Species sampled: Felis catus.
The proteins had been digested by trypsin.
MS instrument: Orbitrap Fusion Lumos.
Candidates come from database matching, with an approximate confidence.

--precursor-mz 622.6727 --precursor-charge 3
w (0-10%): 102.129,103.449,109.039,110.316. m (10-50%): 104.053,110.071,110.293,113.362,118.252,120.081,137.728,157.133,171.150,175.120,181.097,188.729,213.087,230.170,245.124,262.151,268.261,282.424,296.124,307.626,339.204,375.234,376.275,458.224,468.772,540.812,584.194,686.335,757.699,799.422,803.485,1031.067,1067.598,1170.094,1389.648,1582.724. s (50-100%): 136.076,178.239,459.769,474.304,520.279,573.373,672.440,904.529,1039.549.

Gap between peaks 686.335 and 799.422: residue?
The gap is 113.087, which matches leucine or isoleucine (L/I), residue mass 113.084.

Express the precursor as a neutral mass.
1864.996 Da, obtained as 3 × (m/z − 1.00728).

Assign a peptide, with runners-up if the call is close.
LADSAIDLYTMVVVLSR - 99%

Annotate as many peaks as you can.
  573.37 y5
  672.44 y6
  474.30 y4
  136.08 imm Y
  904.53 y8
  803.49 y7
  375.23 y3
  262.15 y2
  1067.60 y9
  175.12 y1
  686.34 b7
  458.22 b5
  799.42 b8
  245.12 y2-NH3
  104.05 imm M
  157.13 a2